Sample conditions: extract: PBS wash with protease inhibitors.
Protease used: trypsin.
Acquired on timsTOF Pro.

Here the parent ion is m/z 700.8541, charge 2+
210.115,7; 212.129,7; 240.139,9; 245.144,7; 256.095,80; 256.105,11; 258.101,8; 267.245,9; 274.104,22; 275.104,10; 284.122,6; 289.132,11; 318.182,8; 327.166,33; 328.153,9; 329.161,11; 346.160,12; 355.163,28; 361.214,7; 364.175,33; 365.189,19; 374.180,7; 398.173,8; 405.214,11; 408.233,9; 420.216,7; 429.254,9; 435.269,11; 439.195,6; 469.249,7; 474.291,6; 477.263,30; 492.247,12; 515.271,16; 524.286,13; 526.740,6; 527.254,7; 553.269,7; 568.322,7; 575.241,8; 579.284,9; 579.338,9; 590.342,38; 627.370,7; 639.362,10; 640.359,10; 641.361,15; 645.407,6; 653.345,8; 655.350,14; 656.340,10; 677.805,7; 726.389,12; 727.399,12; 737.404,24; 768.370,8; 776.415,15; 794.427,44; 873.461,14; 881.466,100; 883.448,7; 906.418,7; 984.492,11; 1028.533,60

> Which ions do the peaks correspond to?
y3 +HAH at 364.175, y4 +I at 477.263, y5 +L at 590.342, y6 +F at 737.404, y7 +G at 794.427, y8 +S at 881.466, y9 +F at 1028.533, b3 +ADS at 274.104, y3-H2O at 346.160, b3-H2O at 256.095, b4-H2O at 355.163, internal GFL at 318.182, internal SGFL at 405.214, internal FSGF at 439.195

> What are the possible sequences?
ADSVFSGFLIHAH
Posterior probability: 99%